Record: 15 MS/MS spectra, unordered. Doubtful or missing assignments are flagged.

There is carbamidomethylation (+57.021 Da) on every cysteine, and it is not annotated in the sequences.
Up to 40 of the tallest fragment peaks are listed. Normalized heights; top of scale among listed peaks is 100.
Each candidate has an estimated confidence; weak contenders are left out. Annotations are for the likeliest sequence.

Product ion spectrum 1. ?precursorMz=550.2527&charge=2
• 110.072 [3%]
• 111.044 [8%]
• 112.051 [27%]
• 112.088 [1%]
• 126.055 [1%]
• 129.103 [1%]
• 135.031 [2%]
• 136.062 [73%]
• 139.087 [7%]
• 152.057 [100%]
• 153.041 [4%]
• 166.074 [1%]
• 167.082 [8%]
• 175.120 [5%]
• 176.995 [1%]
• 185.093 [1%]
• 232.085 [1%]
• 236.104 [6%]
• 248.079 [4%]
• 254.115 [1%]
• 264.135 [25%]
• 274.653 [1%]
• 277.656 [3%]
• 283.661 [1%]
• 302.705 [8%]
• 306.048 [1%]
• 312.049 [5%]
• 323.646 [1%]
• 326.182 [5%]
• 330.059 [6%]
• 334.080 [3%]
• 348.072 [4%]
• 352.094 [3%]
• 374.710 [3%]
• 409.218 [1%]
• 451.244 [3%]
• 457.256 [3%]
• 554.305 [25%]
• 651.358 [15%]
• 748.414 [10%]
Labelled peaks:
175.12 → y(1) +R
457.26 → y(5)
554.31 → y(6) +P
277.66 → y(6)++
651.36 → y(7) +P
326.18 → y(7)++
748.41 → y(8) +P
374.71 → y(8)++
185.09 → b(2) +PS
352.09 → b(3) +S[Phospho]
409.22 → y(9)-H3PO4++
167.08 → b(2)-H2O
254.12 → b(3)-H3PO4
334.08 → b(3)-H2O
112.09 → imm R-NH3
Putative peptide: PSS[Phospho]PPPPGGAR - very likely

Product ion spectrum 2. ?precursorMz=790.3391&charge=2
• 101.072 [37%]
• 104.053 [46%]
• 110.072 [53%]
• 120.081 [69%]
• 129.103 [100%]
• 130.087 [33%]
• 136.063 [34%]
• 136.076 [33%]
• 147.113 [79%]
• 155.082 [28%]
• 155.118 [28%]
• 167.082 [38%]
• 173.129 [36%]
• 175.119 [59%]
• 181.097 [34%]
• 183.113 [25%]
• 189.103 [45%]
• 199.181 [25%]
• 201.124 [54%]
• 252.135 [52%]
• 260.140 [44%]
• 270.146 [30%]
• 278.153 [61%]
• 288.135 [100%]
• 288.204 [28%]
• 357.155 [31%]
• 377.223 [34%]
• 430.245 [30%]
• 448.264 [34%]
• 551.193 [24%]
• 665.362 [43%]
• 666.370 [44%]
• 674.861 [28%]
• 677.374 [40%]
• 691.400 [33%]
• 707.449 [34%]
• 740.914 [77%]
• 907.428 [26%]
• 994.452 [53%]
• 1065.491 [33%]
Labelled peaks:
147.11 → y(1) +K
278.15 → y(2) +M
377.22 → y(3) +V
448.26 → y(4) +A
677.37 → y(7) +SAA
907.43 → y(9) +DD
994.45 → y(10) +S
1065.49 → y(11) +A
201.12 → b(2) +LS
129.10 → y(1)-H2O
130.09 → y(1)-NH3
260.14 → y(2)-H2O
430.25 → y(4)-H2O
183.11 → b(2)-H2O
270.15 → b(3)-H3PO4
173.13 → a(2)
104.05 → imm M
120.08 → imm F
Putative peptide: LSS[Phospho]FASDDSAAAVMK - likely; else LS[Phospho]SFASDDSAAAVMK - long shot
Too few site-determining ions to place the modification firmly.

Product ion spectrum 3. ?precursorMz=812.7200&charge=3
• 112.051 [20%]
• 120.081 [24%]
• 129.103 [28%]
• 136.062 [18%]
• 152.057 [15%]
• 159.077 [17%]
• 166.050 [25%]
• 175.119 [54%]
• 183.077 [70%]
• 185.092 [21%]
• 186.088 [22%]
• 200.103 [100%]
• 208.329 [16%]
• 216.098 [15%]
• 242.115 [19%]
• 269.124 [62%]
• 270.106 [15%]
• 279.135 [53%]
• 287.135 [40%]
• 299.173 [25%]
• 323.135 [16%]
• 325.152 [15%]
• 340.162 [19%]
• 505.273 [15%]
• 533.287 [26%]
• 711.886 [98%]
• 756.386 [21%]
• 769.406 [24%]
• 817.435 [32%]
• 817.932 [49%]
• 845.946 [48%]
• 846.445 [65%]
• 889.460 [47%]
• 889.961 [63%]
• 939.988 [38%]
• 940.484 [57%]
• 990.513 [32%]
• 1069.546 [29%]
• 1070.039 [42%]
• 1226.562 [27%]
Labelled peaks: no ion series assigned
Putative peptide: no confident match

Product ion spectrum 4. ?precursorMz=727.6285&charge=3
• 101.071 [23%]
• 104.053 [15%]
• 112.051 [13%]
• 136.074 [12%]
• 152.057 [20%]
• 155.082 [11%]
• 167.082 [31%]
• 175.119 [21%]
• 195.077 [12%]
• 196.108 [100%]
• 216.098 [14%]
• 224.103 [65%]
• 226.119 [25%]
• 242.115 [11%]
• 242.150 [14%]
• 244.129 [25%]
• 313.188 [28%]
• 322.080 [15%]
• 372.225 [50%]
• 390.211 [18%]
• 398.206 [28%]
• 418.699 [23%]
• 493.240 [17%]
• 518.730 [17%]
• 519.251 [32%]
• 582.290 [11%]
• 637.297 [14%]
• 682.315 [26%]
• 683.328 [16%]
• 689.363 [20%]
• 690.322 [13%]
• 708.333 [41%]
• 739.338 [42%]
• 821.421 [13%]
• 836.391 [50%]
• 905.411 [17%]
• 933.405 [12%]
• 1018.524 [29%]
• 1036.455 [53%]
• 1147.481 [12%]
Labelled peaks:
175.12 → y(1) +R
390.21 → y(3) +NT
519.25 → y(4) +E
682.32 → y(5) +Y
739.34 → y(6) +G
836.39 → y(7) +P
418.70 → y(7)++
322.08 → b(3) +GS[Phospho]P
905.41 → y(8)-H3PO4
1036.46 → y(9)-H3PO4
518.73 → y(9)-H3PO4++
224.10 → b(3)-H3PO4
493.24 → b(6)-H3PO4
637.30 → b(8)-H3PO4
708.33 → b(9)-H3PO4
821.42 → b(10)-H3PO4
155.08 → int. PG
216.10 → int. NT
242.15 → int. LQ
313.19 → int. ALQ
101.07 → imm Q
104.05 → imm M
136.07 → imm Y
683.33 → y(5) isotope
Putative peptide: GS[Phospho]PPTASGALQMS[Phospho]PGYENTR - likely; else GSPPTAS[Phospho]GALQMS[Phospho]PGYENTR - long shot; else GSPPT[Phospho]ASGALQMS[Phospho]PGYENTR - long shot
Too few site-determining ions to place the modification firmly.

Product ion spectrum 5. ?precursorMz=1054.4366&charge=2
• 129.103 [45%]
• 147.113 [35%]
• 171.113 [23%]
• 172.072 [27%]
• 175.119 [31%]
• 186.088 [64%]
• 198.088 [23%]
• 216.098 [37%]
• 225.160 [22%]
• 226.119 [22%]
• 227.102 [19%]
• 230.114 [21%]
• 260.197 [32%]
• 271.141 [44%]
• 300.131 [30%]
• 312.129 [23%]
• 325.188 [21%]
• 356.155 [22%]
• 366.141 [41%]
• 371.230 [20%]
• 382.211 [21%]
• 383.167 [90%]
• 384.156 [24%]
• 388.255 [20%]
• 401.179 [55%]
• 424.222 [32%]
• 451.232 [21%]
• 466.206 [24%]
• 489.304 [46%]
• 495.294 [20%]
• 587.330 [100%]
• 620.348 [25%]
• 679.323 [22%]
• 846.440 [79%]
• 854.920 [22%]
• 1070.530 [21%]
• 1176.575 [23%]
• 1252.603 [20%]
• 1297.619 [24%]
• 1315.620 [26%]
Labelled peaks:
147.11 → y(1) +K
260.20 → y(2) +I
388.26 → y(3) +Q
489.30 → y(4) +T
620.35 → y(5) +M
846.44 → y(7) +PE
186.09 → b(2) +AN
300.13 → b(3) +N
401.18 → b(4) +T
129.10 → y(1)-H2O
371.23 → y(3)-NH3
1315.62 → y(12)-H3PO4
383.17 → b(4)-H2O
384.16 → b(4)-NH3
198.09 → int. NT-H2O
216.10 → int. NT
227.10 → int. EP
230.11 → int. TQ
Putative peptide: ANNTIT[Phospho]PSSS[Phospho]EPEMTQIK - long shot; else ANNTIT[Phospho]PSS[Phospho]SEPEMTQIK - long shot; else ANNTIT[Phospho]PS[Phospho]SSEPEMTQIK - long shot
Too few site-determining ions to place the modification firmly.

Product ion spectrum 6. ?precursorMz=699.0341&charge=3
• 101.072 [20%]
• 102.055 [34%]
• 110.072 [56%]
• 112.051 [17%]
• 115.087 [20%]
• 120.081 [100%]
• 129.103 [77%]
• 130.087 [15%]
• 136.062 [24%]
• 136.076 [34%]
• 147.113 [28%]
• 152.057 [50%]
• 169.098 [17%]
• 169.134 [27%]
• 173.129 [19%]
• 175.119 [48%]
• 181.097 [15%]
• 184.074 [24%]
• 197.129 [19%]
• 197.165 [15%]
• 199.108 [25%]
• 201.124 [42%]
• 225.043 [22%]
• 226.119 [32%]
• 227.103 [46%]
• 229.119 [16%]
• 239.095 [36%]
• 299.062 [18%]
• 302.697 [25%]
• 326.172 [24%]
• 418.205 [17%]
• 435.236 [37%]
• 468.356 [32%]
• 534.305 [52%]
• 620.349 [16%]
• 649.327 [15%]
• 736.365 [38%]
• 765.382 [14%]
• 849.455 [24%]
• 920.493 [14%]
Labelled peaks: no ion series assigned
Putative peptide: unknown

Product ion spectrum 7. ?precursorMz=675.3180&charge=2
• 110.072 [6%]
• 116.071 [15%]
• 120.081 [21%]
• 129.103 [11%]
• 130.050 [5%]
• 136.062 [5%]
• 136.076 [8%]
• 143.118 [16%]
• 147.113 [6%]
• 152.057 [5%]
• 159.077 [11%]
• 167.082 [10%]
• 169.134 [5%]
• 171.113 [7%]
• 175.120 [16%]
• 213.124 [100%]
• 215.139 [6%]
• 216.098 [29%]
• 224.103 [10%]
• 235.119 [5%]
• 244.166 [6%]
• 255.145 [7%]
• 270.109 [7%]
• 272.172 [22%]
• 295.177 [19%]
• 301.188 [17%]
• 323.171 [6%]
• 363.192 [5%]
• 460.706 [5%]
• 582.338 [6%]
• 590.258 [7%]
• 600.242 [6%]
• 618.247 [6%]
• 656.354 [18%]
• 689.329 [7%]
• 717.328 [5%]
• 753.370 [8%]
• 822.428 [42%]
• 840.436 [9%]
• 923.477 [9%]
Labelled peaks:
175.12 → y(1) +R
272.17 → y(2) +P
656.35 → y(5) +PTW
460.71 → y(7)++ +PS[Phospho]
159.08 → b(2) +TG
216.10 → b(3) +G
255.15 → y(2)-NH3
363.19 → y(6)-H3PO4++
822.43 → y(7)-H3PO4
923.48 → y(8)-H3PO4
Putative peptide: TGGITPS[Phospho]PTWPR - near certain

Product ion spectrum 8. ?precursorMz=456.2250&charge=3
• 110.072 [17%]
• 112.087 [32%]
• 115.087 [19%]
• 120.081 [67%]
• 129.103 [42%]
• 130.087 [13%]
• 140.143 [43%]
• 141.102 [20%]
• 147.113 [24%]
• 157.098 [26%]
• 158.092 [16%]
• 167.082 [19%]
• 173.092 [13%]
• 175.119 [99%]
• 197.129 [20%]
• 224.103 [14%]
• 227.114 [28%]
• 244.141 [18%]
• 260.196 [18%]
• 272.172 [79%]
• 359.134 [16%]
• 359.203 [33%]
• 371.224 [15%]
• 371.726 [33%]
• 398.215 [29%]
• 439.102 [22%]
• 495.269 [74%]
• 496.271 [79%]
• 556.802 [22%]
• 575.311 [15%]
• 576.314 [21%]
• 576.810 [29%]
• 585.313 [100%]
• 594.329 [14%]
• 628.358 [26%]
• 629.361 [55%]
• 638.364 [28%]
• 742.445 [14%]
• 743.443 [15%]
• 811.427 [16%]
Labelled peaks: no ion series assigned
Putative peptide: no peptide assigned

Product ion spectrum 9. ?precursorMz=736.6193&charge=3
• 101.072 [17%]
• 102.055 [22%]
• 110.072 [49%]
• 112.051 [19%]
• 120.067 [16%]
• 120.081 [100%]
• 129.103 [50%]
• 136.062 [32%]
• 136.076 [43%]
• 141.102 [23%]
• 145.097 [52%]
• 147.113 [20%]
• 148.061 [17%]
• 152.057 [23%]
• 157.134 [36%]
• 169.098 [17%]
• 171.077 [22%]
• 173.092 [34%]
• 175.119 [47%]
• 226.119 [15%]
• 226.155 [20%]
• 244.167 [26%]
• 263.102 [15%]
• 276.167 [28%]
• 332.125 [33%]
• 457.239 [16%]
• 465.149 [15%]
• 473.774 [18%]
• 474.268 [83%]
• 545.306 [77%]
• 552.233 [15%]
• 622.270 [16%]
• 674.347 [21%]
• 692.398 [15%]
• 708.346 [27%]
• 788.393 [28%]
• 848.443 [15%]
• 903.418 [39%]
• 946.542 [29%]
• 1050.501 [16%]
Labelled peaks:
175.12 → y(1) +R
276.17 → y(2) +T
474.27 → y(4) +PT
545.31 → y(5) +A
674.35 → y(6) +E
788.39 → y(7) +N
903.42 → y(8) +D
173.09 → b(2) +TA
457.24 → y(4)-NH3
145.10 → a(2)
141.10 → int. AP-CO
169.10 → int. AP
263.10 → int. FD
102.06 → imm E
120.08 → imm F
Putative peptide: TANS[Phospho]S[Phospho]RS[Phospho]TLFDNEAPTTR - long shot; else TANS[Phospho]S[Phospho]RST[Phospho]LFDNEAPTTR - long shot; else TANSS[Phospho]RS[Phospho]T[Phospho]LFDNEAPTTR - long shot; else TANS[Phospho]SRS[Phospho]T[Phospho]LFDNEAPTTR - long shot
Too few site-determining ions to place the modification firmly.

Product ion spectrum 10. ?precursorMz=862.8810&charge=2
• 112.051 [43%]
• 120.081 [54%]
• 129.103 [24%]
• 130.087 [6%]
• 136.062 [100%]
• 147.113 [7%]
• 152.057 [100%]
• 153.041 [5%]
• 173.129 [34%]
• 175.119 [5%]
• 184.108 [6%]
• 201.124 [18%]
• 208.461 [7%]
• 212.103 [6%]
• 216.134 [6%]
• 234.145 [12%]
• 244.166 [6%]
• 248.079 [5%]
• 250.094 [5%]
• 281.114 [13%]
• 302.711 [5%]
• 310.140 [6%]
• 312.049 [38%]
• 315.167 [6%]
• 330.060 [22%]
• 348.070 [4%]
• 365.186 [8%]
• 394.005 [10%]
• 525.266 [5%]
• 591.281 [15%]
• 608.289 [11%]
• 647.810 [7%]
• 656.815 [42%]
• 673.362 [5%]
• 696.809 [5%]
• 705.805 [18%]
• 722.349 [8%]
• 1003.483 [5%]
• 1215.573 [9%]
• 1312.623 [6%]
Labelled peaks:
147.11 → y(1) +K
234.15 → y(2) +S
365.19 → y(3) +M
591.28 → y(5) +PE
705.81 → y(12)++
201.12 → b(2) +SL
315.17 → b(3) +N
129.10 → y(1)-H2O
130.09 → y(1)-NH3
216.13 → y(2)-H2O
1003.48 → y(9)-H3PO4
1215.57 → y(11)-H3PO4
608.29 → y(11)-H3PO4++
1312.62 → y(12)-H3PO4
656.82 → y(12)-H3PO4++
173.13 → a(2)
310.14 → int. PPD
525.27 → int. PPDSK
Putative peptide: SLNPPDSKQS[Phospho]PEMSK - very likely; else SLNPPDS[Phospho]KQSPEMSK - long shot
Too few site-determining ions to place the modification firmly.

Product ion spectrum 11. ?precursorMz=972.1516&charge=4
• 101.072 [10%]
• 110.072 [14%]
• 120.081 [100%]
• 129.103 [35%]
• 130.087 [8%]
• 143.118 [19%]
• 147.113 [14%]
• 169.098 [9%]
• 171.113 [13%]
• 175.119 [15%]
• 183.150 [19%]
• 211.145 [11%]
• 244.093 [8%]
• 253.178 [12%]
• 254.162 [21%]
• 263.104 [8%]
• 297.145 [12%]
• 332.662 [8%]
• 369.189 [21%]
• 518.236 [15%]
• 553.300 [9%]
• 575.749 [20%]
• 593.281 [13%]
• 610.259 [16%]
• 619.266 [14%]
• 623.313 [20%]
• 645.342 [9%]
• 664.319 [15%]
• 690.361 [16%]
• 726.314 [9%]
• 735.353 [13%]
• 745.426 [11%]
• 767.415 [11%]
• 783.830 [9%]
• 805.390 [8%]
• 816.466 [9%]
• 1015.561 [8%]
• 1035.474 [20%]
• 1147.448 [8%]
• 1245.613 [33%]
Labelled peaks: no ion series assigned
Putative peptide: unknown

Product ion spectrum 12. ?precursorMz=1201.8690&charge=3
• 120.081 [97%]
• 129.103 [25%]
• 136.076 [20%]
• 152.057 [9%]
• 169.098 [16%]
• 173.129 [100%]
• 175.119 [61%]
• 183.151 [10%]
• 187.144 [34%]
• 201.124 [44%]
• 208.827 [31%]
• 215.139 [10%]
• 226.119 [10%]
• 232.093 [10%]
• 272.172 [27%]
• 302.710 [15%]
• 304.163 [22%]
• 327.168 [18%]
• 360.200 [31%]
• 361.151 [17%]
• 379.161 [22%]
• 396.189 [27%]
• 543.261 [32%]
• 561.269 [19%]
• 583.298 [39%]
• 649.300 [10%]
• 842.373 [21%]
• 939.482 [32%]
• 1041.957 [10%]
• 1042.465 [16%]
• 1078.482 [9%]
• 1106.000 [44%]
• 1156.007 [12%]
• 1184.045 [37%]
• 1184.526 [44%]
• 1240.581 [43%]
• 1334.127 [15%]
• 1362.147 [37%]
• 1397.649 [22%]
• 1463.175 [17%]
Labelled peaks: no ion series assigned
Putative peptide: not identified

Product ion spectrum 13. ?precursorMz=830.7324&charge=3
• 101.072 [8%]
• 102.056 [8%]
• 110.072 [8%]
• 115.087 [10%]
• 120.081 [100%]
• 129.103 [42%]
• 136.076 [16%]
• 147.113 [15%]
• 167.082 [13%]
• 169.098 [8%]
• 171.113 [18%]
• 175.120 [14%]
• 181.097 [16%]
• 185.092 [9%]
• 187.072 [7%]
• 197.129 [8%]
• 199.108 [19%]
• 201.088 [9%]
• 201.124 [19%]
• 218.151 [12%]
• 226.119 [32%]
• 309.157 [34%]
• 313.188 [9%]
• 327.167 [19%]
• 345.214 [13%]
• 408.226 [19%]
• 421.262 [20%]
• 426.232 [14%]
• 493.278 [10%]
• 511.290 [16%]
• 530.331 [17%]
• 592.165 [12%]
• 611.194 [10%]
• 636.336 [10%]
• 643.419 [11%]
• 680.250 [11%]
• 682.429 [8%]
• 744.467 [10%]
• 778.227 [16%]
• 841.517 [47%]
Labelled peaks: no ion series assigned
Putative peptide: unidentified

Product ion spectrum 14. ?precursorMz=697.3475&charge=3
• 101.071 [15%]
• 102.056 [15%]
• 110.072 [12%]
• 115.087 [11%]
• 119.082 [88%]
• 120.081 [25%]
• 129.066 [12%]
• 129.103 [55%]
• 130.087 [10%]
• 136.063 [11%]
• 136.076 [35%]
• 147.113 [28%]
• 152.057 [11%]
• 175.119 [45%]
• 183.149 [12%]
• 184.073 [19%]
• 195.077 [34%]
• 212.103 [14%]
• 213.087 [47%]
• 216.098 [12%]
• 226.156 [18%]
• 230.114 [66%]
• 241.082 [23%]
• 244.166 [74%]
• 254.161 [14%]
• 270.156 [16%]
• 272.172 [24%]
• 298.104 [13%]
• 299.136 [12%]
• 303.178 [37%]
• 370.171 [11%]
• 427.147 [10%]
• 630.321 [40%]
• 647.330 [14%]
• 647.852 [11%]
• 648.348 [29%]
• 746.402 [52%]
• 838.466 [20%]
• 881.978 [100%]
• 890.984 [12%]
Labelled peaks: no ion series assigned
Putative peptide: no peptide assigned

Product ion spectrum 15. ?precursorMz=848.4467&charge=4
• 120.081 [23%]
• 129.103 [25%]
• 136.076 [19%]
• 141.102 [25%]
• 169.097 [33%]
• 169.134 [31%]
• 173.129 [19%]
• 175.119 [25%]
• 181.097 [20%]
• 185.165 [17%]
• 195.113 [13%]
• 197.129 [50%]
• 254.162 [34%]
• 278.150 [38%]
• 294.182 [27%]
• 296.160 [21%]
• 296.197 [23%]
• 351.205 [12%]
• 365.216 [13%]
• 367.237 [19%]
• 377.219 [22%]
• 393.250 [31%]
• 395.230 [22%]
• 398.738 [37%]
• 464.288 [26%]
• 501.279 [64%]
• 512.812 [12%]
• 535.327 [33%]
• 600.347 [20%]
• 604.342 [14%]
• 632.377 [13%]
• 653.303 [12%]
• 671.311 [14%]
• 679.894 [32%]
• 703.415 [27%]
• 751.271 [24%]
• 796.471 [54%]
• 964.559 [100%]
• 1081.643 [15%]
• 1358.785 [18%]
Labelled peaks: no ion series assigned
Putative peptide: unassigned

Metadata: Sampled organism(s): Neurospora crassa. Acquisition instrument: Q Exactive.